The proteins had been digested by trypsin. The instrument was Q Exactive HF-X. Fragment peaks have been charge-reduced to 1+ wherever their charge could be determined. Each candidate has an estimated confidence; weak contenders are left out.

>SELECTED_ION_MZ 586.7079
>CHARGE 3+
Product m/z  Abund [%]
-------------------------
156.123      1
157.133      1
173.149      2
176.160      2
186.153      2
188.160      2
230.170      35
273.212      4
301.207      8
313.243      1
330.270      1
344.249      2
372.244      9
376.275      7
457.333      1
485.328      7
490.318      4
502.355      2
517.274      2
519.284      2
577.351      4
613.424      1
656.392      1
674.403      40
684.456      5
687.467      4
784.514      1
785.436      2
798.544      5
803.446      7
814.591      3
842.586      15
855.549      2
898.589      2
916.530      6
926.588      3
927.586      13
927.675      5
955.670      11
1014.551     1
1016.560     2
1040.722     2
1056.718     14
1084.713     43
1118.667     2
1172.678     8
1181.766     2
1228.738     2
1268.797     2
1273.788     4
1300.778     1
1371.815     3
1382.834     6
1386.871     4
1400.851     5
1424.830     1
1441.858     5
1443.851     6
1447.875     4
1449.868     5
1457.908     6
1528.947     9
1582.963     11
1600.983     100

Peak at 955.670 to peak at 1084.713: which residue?
The gap is 129.043, which matches glutamate (E), residue mass 129.043.

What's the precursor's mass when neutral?
It is 1757.102 Da, since (m/z − 1.00728) × 3 gives that value.

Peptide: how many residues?
It contains 10 residues.

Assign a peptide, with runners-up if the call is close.
[TMT6plex]-AALK[TMT6plex]LEPSNK[TMT6plex] (confidence 99%)

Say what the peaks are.
1084.713	b6
674.403	y4
230.170	whole tag
842.586	b4
1056.718	a6
955.670	b5
372.244	b2
301.207	b1
376.275	y1
803.446	y5
485.328	b3
1382.834	b9
1457.908	y9
916.530	y6
927.675	a5
577.351	y3
273.212	a1
490.318	y2
1386.871	y8
1273.788	y7
814.591	a4
785.436	y5-H2O
1181.766	b7
344.249	a2
1268.797	b8
656.392	y4-H2O
457.333	a3

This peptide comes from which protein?
Peptidyl-prolyl cis-trans isomerase FKBP8 (FKBP8, Q14318), residues 331 to 340.

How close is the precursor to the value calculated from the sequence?
A theoretical m/z of 586.7079 puts the error at 0.0 ppm.